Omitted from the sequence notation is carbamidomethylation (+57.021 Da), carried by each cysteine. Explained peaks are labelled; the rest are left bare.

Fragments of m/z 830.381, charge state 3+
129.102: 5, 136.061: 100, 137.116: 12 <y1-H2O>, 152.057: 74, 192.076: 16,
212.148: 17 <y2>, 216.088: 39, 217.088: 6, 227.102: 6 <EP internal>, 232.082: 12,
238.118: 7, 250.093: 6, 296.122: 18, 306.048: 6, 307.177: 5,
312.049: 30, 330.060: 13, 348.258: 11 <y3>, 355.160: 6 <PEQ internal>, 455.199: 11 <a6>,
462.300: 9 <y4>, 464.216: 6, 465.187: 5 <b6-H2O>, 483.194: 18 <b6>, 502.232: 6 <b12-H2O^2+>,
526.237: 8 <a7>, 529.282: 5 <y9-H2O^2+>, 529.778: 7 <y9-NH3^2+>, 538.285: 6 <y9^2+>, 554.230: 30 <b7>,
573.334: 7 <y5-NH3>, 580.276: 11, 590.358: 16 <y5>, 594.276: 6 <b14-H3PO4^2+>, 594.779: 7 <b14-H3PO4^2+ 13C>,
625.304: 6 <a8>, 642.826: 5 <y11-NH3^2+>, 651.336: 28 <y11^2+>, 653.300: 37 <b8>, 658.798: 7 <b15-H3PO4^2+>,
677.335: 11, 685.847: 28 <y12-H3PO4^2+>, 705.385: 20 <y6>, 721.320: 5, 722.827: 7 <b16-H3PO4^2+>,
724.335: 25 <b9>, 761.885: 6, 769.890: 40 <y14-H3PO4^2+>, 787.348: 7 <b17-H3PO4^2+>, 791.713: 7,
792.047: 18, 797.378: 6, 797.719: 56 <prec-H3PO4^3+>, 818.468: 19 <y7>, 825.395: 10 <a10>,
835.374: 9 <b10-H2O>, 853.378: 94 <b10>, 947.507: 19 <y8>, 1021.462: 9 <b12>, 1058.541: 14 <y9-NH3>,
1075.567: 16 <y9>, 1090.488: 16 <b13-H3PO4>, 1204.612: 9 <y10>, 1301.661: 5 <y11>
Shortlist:
#1 SGGSGHAVAEPAS[Phospho]PEQELDQNK[Label:13C(6)15N(2)]GK[Label:13C(6)15N(2)] (prob. 0.99)
Calculated monoisotopic mass: 2488.1202 Da | Share of listed intensity explained: 63% | Bonds covered: 16 of 23 | Taxon: Homo sapiens

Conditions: The sample derives from Homo sapiens. The measurements were made on Orbitrap Fusion.